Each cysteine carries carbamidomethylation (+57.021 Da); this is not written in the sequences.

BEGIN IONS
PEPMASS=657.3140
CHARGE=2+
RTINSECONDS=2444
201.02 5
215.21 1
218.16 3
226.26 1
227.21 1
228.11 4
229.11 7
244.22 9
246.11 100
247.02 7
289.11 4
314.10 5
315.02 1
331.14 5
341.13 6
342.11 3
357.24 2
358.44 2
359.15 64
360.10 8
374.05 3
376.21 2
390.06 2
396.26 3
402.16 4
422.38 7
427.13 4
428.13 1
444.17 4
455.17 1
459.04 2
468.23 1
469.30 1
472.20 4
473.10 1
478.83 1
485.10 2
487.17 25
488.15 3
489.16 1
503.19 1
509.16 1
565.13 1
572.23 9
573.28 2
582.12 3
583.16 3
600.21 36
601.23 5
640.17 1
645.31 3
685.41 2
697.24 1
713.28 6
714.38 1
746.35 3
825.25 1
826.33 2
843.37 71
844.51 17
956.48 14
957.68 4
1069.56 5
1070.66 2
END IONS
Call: QASAEEPEPVQ[+0.9840]K 55%; none of these 45%
Fragment annotation:
341.13: b4-NH3
357.24: y3-H2O
459.04: a5
472.20: y4
473.10: y4 isotope
487.17: b5
488.15: b5 isotope
713.28: b7
714.38: b7 isotope
956.48: y8
957.68: y8 isotope

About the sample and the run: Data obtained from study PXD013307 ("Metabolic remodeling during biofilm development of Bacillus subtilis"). Sample organism: Bacillus subtilis subsp. subtilis NCIB 3610 = ATCC 6051 = DSM 10. Protein digestion was performed with trypsin. Fragmentation method: HCD. The fragment scans are low resolution (about ±0.5 m/z).